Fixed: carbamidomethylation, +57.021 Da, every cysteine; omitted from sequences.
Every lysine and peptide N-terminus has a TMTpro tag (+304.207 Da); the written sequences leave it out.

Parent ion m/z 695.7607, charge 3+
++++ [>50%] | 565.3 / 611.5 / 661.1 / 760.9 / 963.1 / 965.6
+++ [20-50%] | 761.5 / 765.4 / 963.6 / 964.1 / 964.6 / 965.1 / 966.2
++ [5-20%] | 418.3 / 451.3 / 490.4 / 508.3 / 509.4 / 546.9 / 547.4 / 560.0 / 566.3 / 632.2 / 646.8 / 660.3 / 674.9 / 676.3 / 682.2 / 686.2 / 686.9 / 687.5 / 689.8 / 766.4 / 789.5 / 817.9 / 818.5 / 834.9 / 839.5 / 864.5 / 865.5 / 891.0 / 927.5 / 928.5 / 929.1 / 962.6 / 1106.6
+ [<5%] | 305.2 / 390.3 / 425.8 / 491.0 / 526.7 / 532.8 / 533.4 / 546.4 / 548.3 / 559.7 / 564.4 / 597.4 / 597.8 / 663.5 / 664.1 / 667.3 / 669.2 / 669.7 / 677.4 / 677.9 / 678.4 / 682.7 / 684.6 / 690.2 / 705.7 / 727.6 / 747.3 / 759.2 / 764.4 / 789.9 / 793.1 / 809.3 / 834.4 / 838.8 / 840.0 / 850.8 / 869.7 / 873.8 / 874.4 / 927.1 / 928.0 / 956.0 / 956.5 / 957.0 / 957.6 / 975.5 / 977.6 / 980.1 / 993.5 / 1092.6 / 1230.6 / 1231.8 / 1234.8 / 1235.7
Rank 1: LKELEVAEGGK (prob. 0.99)
Elemental formula: C75[13C]21H164N16[15N]6O27 | Calculated mass: 2084.2663 Da | Precursor error: -2.9 ppm | Matched intensity: 45% | Cleavages seen: 9 of 10 | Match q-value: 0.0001 | From protein: Hsp90 co-chaperone Cdc37 (CDC37, Q16543) | Residues: 68-78 | Neutral mass: 2084.260 Da | Stretches of unproven order: A7-E8
Peak identities: 661.1 -> b6^2 | 611.5 -> b5^2 | 760.9 -> b8^2 | 565.3 -> y3 | 765.4 -> y5 | 490.4 -> b3^2 | 451.3 -> y1 | 864.5 -> y6 | 789.5 -> b9^2 | 546.9 -> b4^2 | 817.9 -> b10^2 | 508.3 -> y2 | 962.6 -> b3-17 | 676.3 -> y4-18 | 566.3 -> y3+i | 865.5 -> y6+i | 689.8 -> p-18^3 | 1106.6 -> y8 | 766.4 -> y5+i | 418.3 -> b1 | 509.4 -> y2+i | 834.4 -> y10^2 | 993.5 -> y7 | 677.4 -> y4-18+i | 1235.7 -> y9 | 1092.6 -> b4

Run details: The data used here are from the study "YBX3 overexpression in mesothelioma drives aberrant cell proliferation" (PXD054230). The sample material stems from Homo sapiens. The sample: material: cultured cells; mixed conditions: mesothelioma patient-derived cell lines 7T, 8T, 13T and healthy primary control cells. Digested with trypsin. MS/MS on Orbitrap Fusion Lumos, fragmentation by CID. MS2 resolution: low (0.5 m/z tolerance).